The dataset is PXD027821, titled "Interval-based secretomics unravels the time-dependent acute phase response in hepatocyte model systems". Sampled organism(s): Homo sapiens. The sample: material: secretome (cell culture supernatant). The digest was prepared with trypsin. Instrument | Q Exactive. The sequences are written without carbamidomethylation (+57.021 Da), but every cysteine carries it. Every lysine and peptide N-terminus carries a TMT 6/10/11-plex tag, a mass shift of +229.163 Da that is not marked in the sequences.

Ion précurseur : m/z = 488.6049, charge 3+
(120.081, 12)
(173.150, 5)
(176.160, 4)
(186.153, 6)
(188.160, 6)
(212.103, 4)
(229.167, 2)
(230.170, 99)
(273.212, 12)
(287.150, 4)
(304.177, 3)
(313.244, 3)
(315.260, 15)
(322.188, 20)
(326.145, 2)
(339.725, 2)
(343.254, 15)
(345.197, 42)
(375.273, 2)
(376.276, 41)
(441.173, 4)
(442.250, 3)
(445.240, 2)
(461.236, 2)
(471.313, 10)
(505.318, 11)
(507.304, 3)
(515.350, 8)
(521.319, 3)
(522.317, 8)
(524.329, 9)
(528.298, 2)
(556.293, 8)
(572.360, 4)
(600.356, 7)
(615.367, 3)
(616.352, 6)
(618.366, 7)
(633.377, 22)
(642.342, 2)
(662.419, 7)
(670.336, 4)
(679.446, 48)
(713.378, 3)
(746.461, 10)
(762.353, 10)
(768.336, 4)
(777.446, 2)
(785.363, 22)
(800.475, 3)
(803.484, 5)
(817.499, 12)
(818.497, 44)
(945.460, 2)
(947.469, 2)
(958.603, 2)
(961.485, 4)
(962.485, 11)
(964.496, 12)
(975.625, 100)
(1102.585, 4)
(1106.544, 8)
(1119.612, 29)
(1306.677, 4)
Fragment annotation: 376.276 [y1], 679.446 [y3], 1119.612 [y7], 345.197 [b1], 442.250 [b2], 556.293 [b3], 670.336 [b4], 785.363 [b5], 515.350 [y2-NH3], 662.419 [y3-NH3], 777.446 [y4-NH3], 1102.585 [y7-NH3], 768.336 [b5-NH3], 528.298 [a3], 642.342 [a4], 326.145 [internal PNN], 441.173 [internal PNND], 120.081 [immonium F], 230.170 [intact tag]
Assignment: DPNNDFRK
Posterior probability: 99%
Molecular formula: C58[13C]8H104N16[15N]2O19; Precursor mass error: -0.4 ppm; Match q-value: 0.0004; Source protein: Thioredoxin domain-containing protein 17 (TXNDC17, Q9BRA2); Species: Homo sapiens; Precursor neutral mass: 1462.793 Da; Residues the ladder does not order: F6-R7